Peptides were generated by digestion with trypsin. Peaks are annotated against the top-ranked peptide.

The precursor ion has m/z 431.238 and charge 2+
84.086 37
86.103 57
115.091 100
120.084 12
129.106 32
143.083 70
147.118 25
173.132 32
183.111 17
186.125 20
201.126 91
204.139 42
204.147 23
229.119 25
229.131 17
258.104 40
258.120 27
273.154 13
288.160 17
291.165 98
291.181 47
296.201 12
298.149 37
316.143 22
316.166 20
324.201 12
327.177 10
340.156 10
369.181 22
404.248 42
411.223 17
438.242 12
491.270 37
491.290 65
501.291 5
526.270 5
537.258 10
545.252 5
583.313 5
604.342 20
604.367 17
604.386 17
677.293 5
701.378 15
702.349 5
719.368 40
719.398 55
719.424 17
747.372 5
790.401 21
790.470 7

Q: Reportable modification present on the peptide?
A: None.

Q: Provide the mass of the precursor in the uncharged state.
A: 860.461 Da, calculated as (m/z − 1.00728) × 2.

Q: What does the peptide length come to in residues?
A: The peptide has 9 residues.

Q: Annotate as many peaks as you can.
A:
| m/z | ion |
|---|---|
| 143.08 | b2 |
| 186.13 | y2-H2O |
| 258.10 | b3 |
| 273.15 | y3-H2O |
| 291.17 | y3 |
| 404.25 | y4 |
| 491.29 | y5 |
| 604.37 | y6 |
| 701.38 | y7-H2O |
| 719.40 | y7 |

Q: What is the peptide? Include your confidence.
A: AADLSLSGK (99%)

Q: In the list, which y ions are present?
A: y3, y4, y5, y6 and y7.

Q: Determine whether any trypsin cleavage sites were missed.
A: No missed cleavages.

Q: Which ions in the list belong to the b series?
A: b2 and b3.

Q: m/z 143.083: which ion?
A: Ion: b2. m/z: 143.083. Corresponds to the first 2 residues (AA), charge 1+.